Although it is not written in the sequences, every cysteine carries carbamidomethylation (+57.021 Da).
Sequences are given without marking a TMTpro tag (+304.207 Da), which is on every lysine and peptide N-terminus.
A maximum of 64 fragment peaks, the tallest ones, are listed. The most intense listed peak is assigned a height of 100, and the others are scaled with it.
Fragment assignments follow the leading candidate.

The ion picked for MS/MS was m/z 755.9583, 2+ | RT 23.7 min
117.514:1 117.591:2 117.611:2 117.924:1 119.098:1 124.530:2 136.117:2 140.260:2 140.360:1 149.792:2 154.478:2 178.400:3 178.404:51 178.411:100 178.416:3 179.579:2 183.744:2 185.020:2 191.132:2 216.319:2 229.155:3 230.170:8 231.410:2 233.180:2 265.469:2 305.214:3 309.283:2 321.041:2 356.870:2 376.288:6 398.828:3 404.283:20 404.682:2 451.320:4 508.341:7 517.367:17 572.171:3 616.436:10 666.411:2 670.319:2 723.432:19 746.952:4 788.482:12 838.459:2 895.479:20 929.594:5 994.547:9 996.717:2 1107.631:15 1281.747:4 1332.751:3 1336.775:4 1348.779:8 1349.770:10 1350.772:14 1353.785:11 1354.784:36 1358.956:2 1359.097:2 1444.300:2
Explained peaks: {"451.320": "y1 +K", "508.341": "y2 +G", "666.411": "y4 +GT", "723.432": "y5 +G", "838.459": "y6 +D", "895.479": "y7 +G", "994.547": "y8 +V", "1107.631": "y9 +L", "404.283": "b1 +V", "517.367": "b2 +L", "616.436": "b3 +V", "788.482": "b5 +GD", "376.288": "a1", "746.952": "precursor-H2O++", "305.214": "tag ion"}
What it could be:
1. VLVGDGGTGK, 0.99
PTMs: only the fixed ones; Elemental formula: C54[13C]14H117N13[15N]4O20; Theoretical neutral mass: 1509.9012 Da; Error: +0.6 ppm; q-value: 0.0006; Species: Homo sapiens; Specificity: one end was not made by the enzyme

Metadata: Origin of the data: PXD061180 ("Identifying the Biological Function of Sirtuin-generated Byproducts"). The sample under study is from Homo sapiens. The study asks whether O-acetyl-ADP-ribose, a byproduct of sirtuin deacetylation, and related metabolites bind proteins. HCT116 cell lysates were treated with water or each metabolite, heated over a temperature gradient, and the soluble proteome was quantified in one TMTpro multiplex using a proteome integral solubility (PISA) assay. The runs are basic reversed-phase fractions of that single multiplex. The sample: strain: HCT116; material: cell lysate; extract: soluble fraction after 48-58 °C heat gradient; multiplexed treatments: water control, O-acetyl-ADP-ribose, ADP-ribose, nicotinamide, NAD, AMP (1 mM each). The protease here was trypsin. MS instrument: Orbitrap Fusion Lumos | fragmentation: HCD.